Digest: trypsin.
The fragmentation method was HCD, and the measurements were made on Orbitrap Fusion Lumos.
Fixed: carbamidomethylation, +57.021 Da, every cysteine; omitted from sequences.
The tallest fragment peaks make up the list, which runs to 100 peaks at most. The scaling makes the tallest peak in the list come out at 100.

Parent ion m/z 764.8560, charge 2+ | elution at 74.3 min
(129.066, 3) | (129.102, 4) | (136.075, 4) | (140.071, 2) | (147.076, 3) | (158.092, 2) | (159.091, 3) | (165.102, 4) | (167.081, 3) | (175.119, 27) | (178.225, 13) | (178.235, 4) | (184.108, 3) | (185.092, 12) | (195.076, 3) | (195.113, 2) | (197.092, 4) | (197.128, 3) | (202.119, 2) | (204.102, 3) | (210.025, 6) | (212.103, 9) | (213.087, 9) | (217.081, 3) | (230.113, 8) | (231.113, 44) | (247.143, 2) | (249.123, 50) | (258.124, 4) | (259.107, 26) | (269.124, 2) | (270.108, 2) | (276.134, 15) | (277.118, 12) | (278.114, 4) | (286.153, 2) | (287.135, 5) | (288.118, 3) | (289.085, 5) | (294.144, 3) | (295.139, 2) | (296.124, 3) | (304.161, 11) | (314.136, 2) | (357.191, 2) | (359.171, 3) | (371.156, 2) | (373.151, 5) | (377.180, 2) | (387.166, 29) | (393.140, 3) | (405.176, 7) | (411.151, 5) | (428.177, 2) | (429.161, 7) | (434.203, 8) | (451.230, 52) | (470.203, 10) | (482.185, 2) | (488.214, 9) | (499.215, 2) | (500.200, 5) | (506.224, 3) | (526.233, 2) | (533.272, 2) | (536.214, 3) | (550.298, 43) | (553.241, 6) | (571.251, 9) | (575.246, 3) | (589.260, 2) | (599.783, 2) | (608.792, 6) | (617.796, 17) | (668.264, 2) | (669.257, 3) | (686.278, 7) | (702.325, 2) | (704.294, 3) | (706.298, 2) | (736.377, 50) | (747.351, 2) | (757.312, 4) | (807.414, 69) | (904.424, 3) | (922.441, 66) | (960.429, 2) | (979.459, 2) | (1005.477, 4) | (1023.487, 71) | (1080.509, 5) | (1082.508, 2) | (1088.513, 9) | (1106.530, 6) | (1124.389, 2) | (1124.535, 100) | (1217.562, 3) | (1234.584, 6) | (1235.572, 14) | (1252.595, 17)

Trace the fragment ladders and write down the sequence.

The precursor's neutral mass is 1527.697 Da, given m/z 764.8560 and charge 2+.

Reading the y ions from the C-terminus, with water plus a proton (19.018) as the start:
y1 175.119: +156.101 = R
y2 304.161: +129.042 = E
y3 451.230: +147.069 = F
y4 550.298: +99.068 = V
y5 736.377: +186.079 = W
y6 807.414: +71.037 = A
y7 922.441: +115.027 = D
y8 1023.487: +101.046 = T
y9 1124.535: +101.048 = T
y10 1252.595: +128.060 = Q
MH+ - last y ion: 276.11 = tentatively E + F, order unknown

b ladder (N-terminus first), start = proton (1.007):
b2 277.118: +276.111 = tentatively E + F, order unknown
b3 405.176: +128.058 = Q
b4 506.224: +101.048 = T

Result: [gap 276.111]QTTDAWVFER, incomplete where a mass is shown.

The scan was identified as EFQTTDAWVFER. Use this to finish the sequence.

The gap of 276.111 is EF, calculated 276.111.
Its calculated mass is 1527.699 Da, and the precursor gives 1527.697.

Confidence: 0.99
Interpreted peaks: 158.092 = y1-NH3, 159.091 = immonium W, 175.119 = y1, 202.119 = internal-QT-CO, 212.103 = internal-QT-H2O, 217.081 = internal-TD, 230.113 = internal-QT, 247.143 = internal-VF, 249.123 = a2, 258.124 = internal-AW, 259.107 = b2-H2O, 270.108 = internal-TDA-H2O, 276.134 = internal-FQ, 277.118 = b2, 286.153 = y2-H2O, 287.135 = y2-NH3, 288.118 = internal-TDA, 304.161 = y2, 357.191 = internal-AWV, 373.151 = internal-DAW, 377.180 = a3, 387.166 = b3-H2O, 405.176 = b3, 434.203 = y3-NH3, 451.230 = y3, 488.214 = b4-H2O, 506.224 = b4, 533.272 = y4-NH3, 550.298 = y4, 589.260 = b5-H2O, 617.796 = y10-H2O^2+, 704.294 = b6-H2O, 736.377 = y5, 807.414 = y6, 904.424 = y7-H2O, 922.441 = y7, 1005.477 = y8-H2O, 1023.487 = y8, 1106.530 = y9-H2O, 1124.535 = y9, 1234.584 = y10-H2O, 1235.572 = y10-NH3, 1252.595 = y10